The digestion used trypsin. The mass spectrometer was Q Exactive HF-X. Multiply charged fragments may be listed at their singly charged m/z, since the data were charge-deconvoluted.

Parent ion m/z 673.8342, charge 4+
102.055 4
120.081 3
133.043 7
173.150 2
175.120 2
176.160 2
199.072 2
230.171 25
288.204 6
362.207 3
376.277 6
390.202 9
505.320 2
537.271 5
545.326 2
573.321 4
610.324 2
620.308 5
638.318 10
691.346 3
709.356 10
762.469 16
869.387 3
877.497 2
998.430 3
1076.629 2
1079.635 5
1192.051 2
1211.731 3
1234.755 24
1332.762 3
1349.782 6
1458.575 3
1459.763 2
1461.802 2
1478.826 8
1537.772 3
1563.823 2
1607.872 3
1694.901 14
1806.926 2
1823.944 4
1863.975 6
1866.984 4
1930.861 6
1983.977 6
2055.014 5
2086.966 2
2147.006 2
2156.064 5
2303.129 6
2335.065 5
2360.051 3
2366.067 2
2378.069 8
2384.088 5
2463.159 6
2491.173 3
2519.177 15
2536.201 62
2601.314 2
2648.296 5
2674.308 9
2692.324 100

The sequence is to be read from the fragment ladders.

For precursor m/z 673.8342 and charge 4+: neutral mass 2691.308 Da.

y series read C-terminus first; origin at water plus a proton (19.018):
y1 376.277: +357.259 = K(+229.16)
y2 505.320: +129.043 = E
y4 762.469: +257.149 = a mass that would fit R + T
y5 877.497: +115.028 = D
y6 1234.755: +357.258 = K(+229.16)
y7 1349.782: +115.027 = D
y8 1478.826: +129.044 = E
y9 1607.872: +129.046 = E
y10 1694.901: +87.029 = S
y11 1823.944: +129.043 = E
y12 1983.977: +160.033 = C(+57.02)
y13 2055.014: +71.037 = A
y14 2156.064: +101.050 = T
y15 2303.129: +147.065 = F
Between the last y ion and the whole peptide (MH+): 389.19 = C(+57.02) with the terminal +229.16

For the b series, read from the N-terminus and start from a proton (1.007):
b1 390.202: +389.195 = C(+57.02) with the terminal +229.16
b2 537.271: +147.069 = F
b3 638.318: +101.047 = T
b4 709.356: +71.038 = A
b5 869.387: +160.031 = C(+57.02)
b6 998.430: +129.043 = E
b 1458.575: +460.145 = a gap, not read here
b 1930.861: +472.286 = a mass that would fit D + K(+229.16)
b 2086.966: +156.105 = R
Taking water and the last b ion from MH+ leaves 587.34 = a gap, not read here

Between the cleavages of b 2086.966 and y 505.320, by the precursor mass: 101.04 = T

The spectrum matches (tmt)-C(cam)FTAC(cam)ESEEDK(tmt)DRTEK(tmt), whose calculated mass is 2691.309 Da.

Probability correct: 0.99
Matched peaks: 102.055: imm. E, 120.081: imm. F, 133.043: imm. C(cam), 230.171: tag ion, 362.207: a1, 376.277: y1, 390.202: b1, 505.320: y2, 537.271: b2, 610.324: a3, 620.308: b3-H2O, 638.318: b3, 691.346: b4-H2O, 709.356: b4, 762.469: y4, 869.387: b5, 877.497: y5, 998.430: b6, 1234.755: y6, 1332.762: y7-NH3, 1349.782: y7, 1458.575: b10, 1461.802: y8-NH3, 1478.826: y8, 1607.872: y9, 1694.901: y10, 1806.926: y11-NH3, 1823.944: y11, 1930.861: b12, 1983.977: y12, 2055.014: y13, 2086.966: b13, 2156.064: y14, 2303.129: y15, 2692.324: parent